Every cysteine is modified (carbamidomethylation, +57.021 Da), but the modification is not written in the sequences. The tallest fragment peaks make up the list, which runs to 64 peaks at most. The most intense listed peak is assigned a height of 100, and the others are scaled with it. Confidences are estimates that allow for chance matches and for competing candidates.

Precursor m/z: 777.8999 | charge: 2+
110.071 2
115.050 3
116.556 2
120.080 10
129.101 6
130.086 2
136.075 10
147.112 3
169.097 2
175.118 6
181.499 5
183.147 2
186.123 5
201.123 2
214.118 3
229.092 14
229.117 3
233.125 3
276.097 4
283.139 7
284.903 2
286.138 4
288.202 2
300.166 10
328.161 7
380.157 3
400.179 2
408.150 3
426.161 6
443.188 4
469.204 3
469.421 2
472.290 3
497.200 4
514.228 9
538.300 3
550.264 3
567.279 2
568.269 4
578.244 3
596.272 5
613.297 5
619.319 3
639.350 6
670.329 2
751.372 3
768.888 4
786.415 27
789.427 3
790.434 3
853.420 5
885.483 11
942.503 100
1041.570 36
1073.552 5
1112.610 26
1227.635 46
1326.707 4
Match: GGNVDAVGVFTSYLR (99%)
Modifications: none
Monoisotopic mass: 1553.7838 Da
Precursor error: +0.9 ppm
Share of listed intensity explained: 80%
Bonds covered: 12 of 14
Residues whose order the peaks leave open: S12-Y13
Assignments:
* 115.050 = b(2)
* 120.080 = imm F
* 136.075 = imm Y
* 175.118 = y(1)
* 186.123 = internal NV-CO
* 214.118 = internal NV
* 229.092 = b(3)
* 286.138 = internal VDA
* 288.202 = y(2)
* 300.166 = a(4)
* 328.161 = b(4)
* 426.161 = b(5)-NH3
* 443.188 = b(5)
* 497.200 = b(6)-NH3
* 514.228 = b(6)
* 538.300 = y(4)
* 596.272 = b(7)-NH3
* 613.297 = b(7)
* 639.350 = y(5)
* 751.372 = b(9)-H2O
* 768.888 = parent-H2O 2+
* 786.415 = y(6)
* 885.483 = y(7)
* 942.503 = y(8)
* 1041.570 = y(9)
* 1112.610 = y(10)
* 1227.635 = y(11)
* 1326.707 = y(12)

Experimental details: The biological material was derived from Lathyrus oleraceus. Recorded for this sample: material: chloroplast membrane fraction; extract: sucrose gradient membrane fraction, in-gel tryptic digest. The enzyme used for digestion was trypsin. The peptides were measured on Orbitrap Eclipse.